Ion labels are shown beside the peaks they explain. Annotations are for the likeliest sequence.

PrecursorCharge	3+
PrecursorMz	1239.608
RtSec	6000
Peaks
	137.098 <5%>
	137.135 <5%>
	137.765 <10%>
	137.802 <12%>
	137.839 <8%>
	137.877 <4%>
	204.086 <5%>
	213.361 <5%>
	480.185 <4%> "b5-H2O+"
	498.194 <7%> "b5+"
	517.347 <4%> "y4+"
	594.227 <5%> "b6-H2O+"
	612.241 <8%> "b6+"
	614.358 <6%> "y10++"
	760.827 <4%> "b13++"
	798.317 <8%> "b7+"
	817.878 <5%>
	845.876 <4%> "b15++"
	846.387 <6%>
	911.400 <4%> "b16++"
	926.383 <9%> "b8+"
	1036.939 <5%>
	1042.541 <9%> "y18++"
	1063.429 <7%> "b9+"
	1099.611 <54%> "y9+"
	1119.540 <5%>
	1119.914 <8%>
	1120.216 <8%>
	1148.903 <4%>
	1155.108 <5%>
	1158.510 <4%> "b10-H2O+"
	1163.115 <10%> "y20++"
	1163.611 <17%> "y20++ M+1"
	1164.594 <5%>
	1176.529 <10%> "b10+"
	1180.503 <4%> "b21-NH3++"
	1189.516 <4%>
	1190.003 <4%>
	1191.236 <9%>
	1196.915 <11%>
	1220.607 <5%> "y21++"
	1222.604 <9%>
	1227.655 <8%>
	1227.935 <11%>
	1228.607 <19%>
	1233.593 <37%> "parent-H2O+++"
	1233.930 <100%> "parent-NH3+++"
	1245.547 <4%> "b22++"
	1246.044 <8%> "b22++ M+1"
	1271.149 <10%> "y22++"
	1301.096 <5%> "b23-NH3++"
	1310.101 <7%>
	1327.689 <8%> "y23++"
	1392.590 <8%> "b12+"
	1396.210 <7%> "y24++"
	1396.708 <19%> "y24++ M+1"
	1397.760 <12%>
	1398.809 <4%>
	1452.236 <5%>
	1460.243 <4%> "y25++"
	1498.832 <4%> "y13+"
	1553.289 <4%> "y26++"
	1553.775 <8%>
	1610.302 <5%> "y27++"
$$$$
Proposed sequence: EGSSHNWQHITDQIGMFCFTGLKPEQVERLTK
Est. probability: 0.99
Modified residues: none; Chemical formula: C163H250N46O50S2; Theoretical neutral mass: 3715.7875 Da; Measured neutral mass: 3715.802 Da; Stretches of unproven order: E1-H5, F17-F19, T20-L22, P24-E28, R29-K32

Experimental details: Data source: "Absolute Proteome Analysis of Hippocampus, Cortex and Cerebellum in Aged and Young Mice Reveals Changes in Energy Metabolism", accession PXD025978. The sample was prepared from Mus musculus. The proteins had been digested by trypsin. Acquired on Q Exactive HF with HCD.